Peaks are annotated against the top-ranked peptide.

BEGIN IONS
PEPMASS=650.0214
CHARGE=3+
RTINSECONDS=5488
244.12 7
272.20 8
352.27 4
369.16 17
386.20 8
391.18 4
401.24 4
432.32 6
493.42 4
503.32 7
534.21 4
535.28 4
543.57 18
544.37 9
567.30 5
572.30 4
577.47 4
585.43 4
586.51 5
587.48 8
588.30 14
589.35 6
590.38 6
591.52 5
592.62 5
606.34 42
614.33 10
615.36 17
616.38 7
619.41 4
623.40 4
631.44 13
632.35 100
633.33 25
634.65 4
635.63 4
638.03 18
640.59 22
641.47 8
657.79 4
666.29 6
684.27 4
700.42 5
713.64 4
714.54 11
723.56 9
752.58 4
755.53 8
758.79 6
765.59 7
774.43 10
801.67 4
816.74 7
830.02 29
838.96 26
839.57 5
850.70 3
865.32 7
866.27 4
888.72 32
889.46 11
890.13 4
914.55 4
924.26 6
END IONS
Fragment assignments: 432.32 y4; 503.32 y5; 586.51 y12^2+; 838.96 y16^2+; 272.20 b2; 401.24 b3; 588.30 b10^2+; 723.56 b13^2+; 830.02 y16-H2O^2+; 631.44 b5-H2O; 714.54 b13-H2O^2+; 774.43 y8 or y15^2+
Candidate peptides:
* [Carbamidomethyl]-TLETFKPVNSGTLASLGR (0.35)
* none of these (0.65)
Precursor neutral mass: 1947.042 Da

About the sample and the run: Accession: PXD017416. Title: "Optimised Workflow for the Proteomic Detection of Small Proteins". Organism of origin: Bacillus subtilis subsp. subtilis str. 168. Recorded for this sample: strain: 168 trp+; material: cells; extract: trypsin digest; method: LTQ Orbitrap Elite, CID. The protease here was trypsin. Note that fragmentation was by CID. Expect fragment mass errors of up to 0.5 m/z.